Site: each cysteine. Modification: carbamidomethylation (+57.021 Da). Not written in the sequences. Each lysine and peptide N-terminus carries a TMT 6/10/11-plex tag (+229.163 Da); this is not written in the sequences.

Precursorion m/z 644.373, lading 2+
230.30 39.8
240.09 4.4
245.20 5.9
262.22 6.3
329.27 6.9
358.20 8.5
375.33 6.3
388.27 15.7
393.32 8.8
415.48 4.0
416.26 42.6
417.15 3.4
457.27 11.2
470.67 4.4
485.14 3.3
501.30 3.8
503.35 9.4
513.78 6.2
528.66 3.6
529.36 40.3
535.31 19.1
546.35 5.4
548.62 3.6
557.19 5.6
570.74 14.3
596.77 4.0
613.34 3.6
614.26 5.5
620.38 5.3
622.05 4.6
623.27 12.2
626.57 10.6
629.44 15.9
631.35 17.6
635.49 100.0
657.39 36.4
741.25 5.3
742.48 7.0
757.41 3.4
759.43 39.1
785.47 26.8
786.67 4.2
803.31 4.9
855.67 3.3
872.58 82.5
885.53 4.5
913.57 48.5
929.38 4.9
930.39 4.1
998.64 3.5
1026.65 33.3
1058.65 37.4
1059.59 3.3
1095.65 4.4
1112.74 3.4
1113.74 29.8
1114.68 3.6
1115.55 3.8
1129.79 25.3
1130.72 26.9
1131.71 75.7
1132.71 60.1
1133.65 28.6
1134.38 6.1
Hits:
* WLQQQLSR (confidence 0.99)
PTMs: only the fixed ones
Matched intensity: 56%
Protein match: Glia maturation factor beta (PAPYR_7412, A0ABQ8UG72)
Protein positions: 132-139
Organism: Paratrimastix pyriformis
Measured neutral mass: 1286.731 Da
Peak labels: y2 262.22, y3 375.33, y4 503.35, y5 631.35, y6 759.43, y7 872.58, b1 416.26, b2 529.36, b3 657.39, b4 785.47, b5 913.57, b6 1026.65, b7 1113.74, y2-17 245.20, y3-17 358.20, y5-18 613.34, y5-17 614.26, y6-17 742.48, b7-18 1095.65, a1 388.27, a2 501.30, a3 629.44, a5 885.53, a6 998.64, parent-18(2+) 635.49, b1 iso1 417.15, b7 iso1 1114.68

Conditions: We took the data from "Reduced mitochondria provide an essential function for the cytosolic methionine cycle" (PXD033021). This sample is of Paratrimastix pyriformis origin. Recorded for this sample: material: cells; tmt channels: differential centrifugation subcellular fractions (LOPIT). Proteins were digested with trypsin. Run on Orbitrap Fusion, fragmented with CID. Expect fragment mass errors of up to 0.5 m/z.